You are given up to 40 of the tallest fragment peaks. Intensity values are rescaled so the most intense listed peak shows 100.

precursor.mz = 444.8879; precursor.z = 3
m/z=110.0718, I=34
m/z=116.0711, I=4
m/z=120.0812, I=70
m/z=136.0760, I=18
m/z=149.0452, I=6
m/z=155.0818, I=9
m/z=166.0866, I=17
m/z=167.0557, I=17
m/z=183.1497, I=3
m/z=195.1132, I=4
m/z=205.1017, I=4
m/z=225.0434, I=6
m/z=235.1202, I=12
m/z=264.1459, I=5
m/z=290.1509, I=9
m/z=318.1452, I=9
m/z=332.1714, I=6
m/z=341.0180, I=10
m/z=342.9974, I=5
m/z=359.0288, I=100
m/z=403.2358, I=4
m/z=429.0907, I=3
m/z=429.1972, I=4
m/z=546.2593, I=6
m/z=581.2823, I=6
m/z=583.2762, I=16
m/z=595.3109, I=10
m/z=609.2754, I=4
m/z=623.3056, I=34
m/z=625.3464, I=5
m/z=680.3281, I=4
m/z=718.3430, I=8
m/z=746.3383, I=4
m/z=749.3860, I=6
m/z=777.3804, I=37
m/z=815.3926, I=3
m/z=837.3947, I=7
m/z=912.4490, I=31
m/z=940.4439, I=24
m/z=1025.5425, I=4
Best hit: PPHPGHPGYINF
Assignment confidence: firm
Formula: C64H85N17O15 | Monoisotopic mass: 1331.6411 Da | Share of listed intensity explained: 58% | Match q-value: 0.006
Peak labels:
m/z=110.0718, I=34 = imm H
m/z=116.0711, I=4 = unassigned
m/z=120.0812, I=70 = imm F
m/z=136.0760, I=18 = imm Y
m/z=149.0452, I=6 = unassigned
m/z=155.0818, I=9 = PG internal
m/z=166.0866, I=17 = y1
m/z=167.0557, I=17 = unassigned
m/z=183.1497, I=3 = unassigned
m/z=195.1132, I=4 = b2
m/z=205.1017, I=4 = unassigned
m/z=225.0434, I=6 = unassigned
m/z=235.1202, I=12 = PH internal
m/z=264.1459, I=5 = unassigned
m/z=290.1509, I=9 = unassigned
m/z=318.1452, I=9 = PGY internal
m/z=332.1714, I=6 = b3
m/z=341.0180, I=10 = unassigned
m/z=342.9974, I=5 = unassigned
m/z=359.0288, I=100 = unassigned
m/z=403.2358, I=4 = unassigned
m/z=429.0907, I=3 = unassigned
m/z=429.1972, I=4 = HPGH internal
m/z=546.2593, I=6 = unassigned
m/z=581.2823, I=6 = unassigned
m/z=583.2762, I=16 = unassigned
m/z=595.3109, I=10 = a6
m/z=609.2754, I=4 = PGHPGY internal
m/z=623.3056, I=34 = b6
m/z=625.3464, I=5 = unassigned
m/z=680.3281, I=4 = unassigned
m/z=718.3430, I=8 = unassigned
m/z=746.3383, I=4 = unassigned
m/z=749.3860, I=6 = a8
m/z=777.3804, I=37 = b8
m/z=815.3926, I=3 = unassigned
m/z=837.3947, I=7 = unassigned
m/z=912.4490, I=31 = a9
m/z=940.4439, I=24 = b9
m/z=1025.5425, I=4 = unassigned

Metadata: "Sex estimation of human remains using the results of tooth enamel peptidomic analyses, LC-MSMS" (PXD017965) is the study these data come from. The sample derives from Homo sapiens. Recorded for this sample: material: tooth enamel (archaeological remains). Enzyme: none (no digestion step). The peptides were measured on Q Exactive.